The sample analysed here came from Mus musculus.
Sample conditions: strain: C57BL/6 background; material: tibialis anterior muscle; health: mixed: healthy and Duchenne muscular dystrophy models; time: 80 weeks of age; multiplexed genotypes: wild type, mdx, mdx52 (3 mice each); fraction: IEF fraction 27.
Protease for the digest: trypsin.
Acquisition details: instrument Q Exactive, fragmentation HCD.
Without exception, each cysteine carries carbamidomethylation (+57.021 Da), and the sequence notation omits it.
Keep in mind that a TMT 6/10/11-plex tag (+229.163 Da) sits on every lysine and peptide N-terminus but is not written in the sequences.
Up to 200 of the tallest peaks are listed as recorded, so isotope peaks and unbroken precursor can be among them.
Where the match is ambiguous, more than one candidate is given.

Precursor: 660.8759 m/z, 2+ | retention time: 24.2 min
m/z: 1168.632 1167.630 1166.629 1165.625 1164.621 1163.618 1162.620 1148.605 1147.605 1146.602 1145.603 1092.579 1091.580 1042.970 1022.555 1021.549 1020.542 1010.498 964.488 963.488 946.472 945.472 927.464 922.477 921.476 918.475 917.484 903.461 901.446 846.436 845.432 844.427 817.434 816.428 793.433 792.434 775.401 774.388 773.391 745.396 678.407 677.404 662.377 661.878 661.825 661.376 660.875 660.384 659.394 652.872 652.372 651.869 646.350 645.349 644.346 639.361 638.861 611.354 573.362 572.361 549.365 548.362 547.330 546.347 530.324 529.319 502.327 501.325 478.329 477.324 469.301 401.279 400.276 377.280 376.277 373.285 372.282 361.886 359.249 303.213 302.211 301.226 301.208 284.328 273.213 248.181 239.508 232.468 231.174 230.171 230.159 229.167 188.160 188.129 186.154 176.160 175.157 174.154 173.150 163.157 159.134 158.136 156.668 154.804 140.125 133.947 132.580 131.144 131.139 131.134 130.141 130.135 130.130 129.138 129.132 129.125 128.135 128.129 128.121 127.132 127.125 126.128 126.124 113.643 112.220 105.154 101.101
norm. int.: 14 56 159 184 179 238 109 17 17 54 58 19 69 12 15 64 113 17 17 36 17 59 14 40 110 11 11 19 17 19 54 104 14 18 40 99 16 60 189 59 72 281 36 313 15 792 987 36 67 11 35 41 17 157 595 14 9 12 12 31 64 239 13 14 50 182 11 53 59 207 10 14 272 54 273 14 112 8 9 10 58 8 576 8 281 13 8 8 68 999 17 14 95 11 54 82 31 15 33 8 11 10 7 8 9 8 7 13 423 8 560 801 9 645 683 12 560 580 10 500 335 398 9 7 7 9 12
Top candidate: AVEDEATK (confidence 99%)
PTMs: only the fixed ones
Intensity explained: 87%
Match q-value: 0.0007
From protein: Talin-1 (Tln1, P26039)
Location: 2134-2141
Organism: Mus musculus
Measured neutral mass: 1319.737 Da
Stretches of unproven order: none
Fragment annotation: 126.12 (tag reporter), 126.13 (tag reporter), 127.13 (tag reporter), 127.13 (tag reporter), 128.12 (tag reporter), 128.13 (tag reporter), 128.14 (tag reporter), 129.13 (tag reporter), 129.13 (tag reporter), 129.14 (tag reporter), 130.13 (tag reporter), 130.14 (tag reporter), 130.14 (tag reporter), 131.13 (tag reporter), 131.14 (tag reporter), 131.14 (tag reporter), 230.17 (whole tag), 231.17 (whole tag isotope), 273.21 (a1), 301.21 (b1), 302.21 (b1 isotope), 303.21 (b1 2nd isotope), 359.25 (y1-NH3), 372.28 (a2), 373.29 (a2 isotope), 376.28 (y1), 377.28 (y1 isotope), 400.28 (b2), 401.28 (b2 isotope), 477.32 (y2), 478.33 (y2 isotope), 501.33 (a3), 502.33 (a3 isotope), 529.32 (b3), 530.32 (b3 isotope), 548.36 (y3), 549.37 (y3 isotope), 644.35 (b4), 645.35 (b4 isotope), 646.35 (b4 2nd isotope), 651.87 (p-H2O^2), 652.37 (p-H2O^2 isotope), 652.87 (p-H2O^2 2nd isotope), 659.39 (y4-H2O), 660.88 (p^2), 661.38 (p^2 isotope), 661.88 (p^2 2nd isotope), 662.38 (p^2 3rd isotope), 677.40 (y4), 678.41 (y4 isotope), 745.40 (a5), 773.39 (b5), 774.39 (b5 isotope), 775.40 (y5-NH3), 792.43 (y5), 793.43 (y5 isotope), 816.43 (a6), 817.43 (a6 isotope), 844.43 (b6), 845.43 (b6 isotope), 846.44 (b6 2nd isotope), 903.46 (y6-H2O), 917.48 (a7), 921.48 (y6), 922.48 (y6 isotope), 927.46 (b7-H2O), 945.47 (b7), 946.47 (b7 isotope), 1020.54 (y7), 1021.55 (y7 isotope), 1022.56 (y7 2nd isotope)